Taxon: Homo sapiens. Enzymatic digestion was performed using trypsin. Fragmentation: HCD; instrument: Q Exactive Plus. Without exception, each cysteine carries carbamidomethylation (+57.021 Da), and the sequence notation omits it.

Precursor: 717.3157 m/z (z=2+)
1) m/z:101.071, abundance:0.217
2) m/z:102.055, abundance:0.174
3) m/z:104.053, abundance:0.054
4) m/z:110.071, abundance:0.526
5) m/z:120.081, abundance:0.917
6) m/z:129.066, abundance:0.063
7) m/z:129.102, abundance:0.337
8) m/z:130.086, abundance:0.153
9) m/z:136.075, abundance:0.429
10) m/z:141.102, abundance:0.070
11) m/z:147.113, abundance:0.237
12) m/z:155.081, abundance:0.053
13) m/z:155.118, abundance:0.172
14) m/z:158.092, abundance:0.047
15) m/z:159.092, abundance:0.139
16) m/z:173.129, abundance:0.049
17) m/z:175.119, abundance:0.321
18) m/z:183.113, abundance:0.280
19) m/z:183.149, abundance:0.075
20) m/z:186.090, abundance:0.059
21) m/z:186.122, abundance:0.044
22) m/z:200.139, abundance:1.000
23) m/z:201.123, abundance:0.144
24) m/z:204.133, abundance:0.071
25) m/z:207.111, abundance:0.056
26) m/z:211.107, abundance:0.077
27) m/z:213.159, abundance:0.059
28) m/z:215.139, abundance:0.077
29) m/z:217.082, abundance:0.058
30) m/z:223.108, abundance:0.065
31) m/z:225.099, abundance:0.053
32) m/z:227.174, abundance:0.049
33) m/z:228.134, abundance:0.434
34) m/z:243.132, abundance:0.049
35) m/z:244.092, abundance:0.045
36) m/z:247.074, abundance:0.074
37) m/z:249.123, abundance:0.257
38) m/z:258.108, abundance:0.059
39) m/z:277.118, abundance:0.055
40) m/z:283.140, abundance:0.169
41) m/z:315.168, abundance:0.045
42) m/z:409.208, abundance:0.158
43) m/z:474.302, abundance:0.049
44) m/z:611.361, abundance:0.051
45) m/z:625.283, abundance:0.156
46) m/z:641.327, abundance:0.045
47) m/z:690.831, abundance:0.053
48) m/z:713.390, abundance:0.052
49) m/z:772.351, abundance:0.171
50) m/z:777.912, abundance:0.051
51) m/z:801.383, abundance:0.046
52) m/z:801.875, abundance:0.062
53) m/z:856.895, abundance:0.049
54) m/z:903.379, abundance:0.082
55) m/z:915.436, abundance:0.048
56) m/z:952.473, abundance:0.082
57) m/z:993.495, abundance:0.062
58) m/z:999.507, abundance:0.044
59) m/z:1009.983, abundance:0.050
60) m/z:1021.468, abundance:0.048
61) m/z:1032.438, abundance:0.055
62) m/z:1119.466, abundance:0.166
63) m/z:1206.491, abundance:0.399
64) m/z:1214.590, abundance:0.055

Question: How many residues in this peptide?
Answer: Residue count: 12.

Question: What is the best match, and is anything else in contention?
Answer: NLSSEMFSEFDK
Estimated confidence: 0.99

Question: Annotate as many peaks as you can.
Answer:
imm(E)	102.055
imm(M)	104.053
imm(F)	120.081
y1-H2O	129.102
y1-NH3	130.086
y1	147.113
LS-CO internal	173.129
LS-H2O internal	183.113
a2	200.139
LS internal	201.123
b2-NH3	211.107
SE internal	217.082
b2	228.134
EF-CO internal	249.123
EF internal	277.118
b3	315.168
y3	409.208
y5	625.283
y6	772.351
y8	1032.438
y9	1119.466
y10	1206.491

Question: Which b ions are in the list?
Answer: b2 and b3.